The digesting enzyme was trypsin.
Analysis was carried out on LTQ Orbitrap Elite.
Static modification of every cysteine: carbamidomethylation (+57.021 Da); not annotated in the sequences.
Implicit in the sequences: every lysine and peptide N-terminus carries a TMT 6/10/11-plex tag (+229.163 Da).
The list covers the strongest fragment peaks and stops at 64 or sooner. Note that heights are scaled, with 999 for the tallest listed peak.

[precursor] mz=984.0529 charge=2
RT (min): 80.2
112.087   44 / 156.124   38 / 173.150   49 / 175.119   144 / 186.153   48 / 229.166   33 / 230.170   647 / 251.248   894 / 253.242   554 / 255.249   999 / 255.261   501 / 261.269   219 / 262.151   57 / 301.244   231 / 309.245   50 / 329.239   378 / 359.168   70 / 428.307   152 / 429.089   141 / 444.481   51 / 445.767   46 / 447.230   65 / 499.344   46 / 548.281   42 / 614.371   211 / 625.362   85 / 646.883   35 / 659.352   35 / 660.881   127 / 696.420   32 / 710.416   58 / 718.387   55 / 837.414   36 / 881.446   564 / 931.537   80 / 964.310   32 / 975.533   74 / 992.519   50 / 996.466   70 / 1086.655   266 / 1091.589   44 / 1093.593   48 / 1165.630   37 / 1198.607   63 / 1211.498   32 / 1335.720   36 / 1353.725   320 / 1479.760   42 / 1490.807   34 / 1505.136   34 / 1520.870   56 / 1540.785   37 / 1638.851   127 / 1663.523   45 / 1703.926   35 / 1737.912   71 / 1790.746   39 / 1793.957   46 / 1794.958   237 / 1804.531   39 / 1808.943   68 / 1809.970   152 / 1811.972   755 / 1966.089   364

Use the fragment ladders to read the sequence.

The 2+ precursor ion, m/z 984.0529, has neutral mass 1966.091 Da.

From a start of water plus a proton (19.018), the y ions read from the C-terminal end:
y1 175.119: +156.101 = R
y2 262.151: +87.032 = S
y4 447.230: +185.079 = tentatively A + N, or G + Q, order unknown
y5 548.281: +101.051 = T
y7 718.387: +170.106 = tentatively A + V, or G + L/I, order unknown
y8 881.446: +163.059 = Y
y9 996.466: +115.020 = D
y10 1353.725: +357.259 = K(+229.16)
y? 1638.851: +285.126 = tentatively E + R, order unknown
Taking the last y ion from MH+ leaves 328.25 = V with the terminal +229.16

b ladder, starting at 1.007 for a proton, read from the N-terminus:
b1 329.239: +328.232 = V with the terminal +229.16
b2 428.307: +99.068 = V
b3 499.344: +71.037 = A
b4 614.371: +115.027 = D
b6 1086.655: +472.284 = tentatively D + K(+229.16), order unknown
b? 1520.870: +434.215 = a gap (residues unknown)

Putting the steps together: VVADKDY(170.106 Da)T(185.079 Da)SR. This is not a full sequence.

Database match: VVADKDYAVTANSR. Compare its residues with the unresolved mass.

AV weighs 170.106, for the gap of 170.106.
AN weighs 185.080, for the gap of 185.079.
Whole peptide: calculated 1966.089 Da, measured 1966.091.

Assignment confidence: very high, 99%
Identified fragments: 230.170 [tag ion] | 881.446 [y8] | 329.239 [b1] | 1353.725 [y10] | 1086.655 [b6] | 301.244 [a1] | 614.371 [b4] | 428.307 [b2] | 175.119 [y1] | 1638.851 [y13] | 660.881 [b8++] | 625.362 [b7++] | 975.533 [precursor-NH3++] | 359.168 [y3-NH3] | 996.466 [y9] | 447.230 [y4] | 710.416 [b9++] | 262.151 [y2] | 1520.870 [b10] | 718.387 [y7] | 499.344 [b3] | 112.087 [immonium R-NH3] | 548.281 [y5] | 1335.720 [y10-H2O] | 659.352 [int. ADKD]